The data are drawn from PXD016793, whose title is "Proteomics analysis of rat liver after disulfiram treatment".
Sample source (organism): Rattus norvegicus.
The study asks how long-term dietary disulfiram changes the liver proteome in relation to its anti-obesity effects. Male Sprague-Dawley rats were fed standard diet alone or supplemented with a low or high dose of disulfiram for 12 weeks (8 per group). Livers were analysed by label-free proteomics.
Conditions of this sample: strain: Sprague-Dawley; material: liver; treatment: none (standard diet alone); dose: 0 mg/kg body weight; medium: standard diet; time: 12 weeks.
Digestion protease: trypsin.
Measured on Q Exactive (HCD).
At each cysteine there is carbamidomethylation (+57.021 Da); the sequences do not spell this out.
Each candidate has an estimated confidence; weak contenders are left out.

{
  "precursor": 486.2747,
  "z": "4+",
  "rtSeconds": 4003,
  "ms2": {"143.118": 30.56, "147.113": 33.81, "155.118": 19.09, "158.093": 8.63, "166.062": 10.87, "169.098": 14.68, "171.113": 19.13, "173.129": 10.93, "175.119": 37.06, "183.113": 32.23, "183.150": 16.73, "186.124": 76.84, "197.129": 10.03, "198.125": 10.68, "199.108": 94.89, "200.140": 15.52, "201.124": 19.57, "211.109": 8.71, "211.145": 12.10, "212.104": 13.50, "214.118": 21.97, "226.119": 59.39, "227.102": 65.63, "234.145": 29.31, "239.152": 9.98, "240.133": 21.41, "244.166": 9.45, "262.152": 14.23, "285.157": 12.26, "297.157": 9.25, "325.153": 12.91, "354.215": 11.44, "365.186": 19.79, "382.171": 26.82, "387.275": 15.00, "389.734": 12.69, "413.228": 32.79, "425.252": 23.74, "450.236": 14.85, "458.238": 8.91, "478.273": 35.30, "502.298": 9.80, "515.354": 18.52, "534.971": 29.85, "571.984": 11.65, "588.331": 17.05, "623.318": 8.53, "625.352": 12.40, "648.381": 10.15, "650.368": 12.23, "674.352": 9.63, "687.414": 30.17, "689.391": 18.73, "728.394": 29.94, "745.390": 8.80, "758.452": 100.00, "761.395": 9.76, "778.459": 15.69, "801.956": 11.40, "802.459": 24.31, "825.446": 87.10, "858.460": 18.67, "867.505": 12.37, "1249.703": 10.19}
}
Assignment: LPEPQKPQAKPPEDIVR
Estimated probability: 99%
Could also be: -
Modifications: none
Formula: C87H144N24O26
Calculated mass: 1941.0684 Da
Mass error: +0.7 ppm
Intensity explained: 26%
Bond coverage: 9 of 16
Source protein: Tight junction protein ZO-1 (Tjp1, A0A0G2K2P5)
Position in protein: 1325-1341
Organism: Rattus norvegicus
Neutral mass: 1941.070 Da
Marked peaks:
y1 175.119
y3 387.275
y4 502.298
y6 728.394
y7 825.446
y7^2+ 413.228
y11 1249.703
y11^2+ 625.352
y12^2+ 689.391
y14^2+ 801.956
y14^3+ 534.971
b2 211.145
y1-17 158.093
a2 183.150
int. PQA 297.157
int. PQK 354.215
int. KPQA 425.252
int. PQKPQA 650.368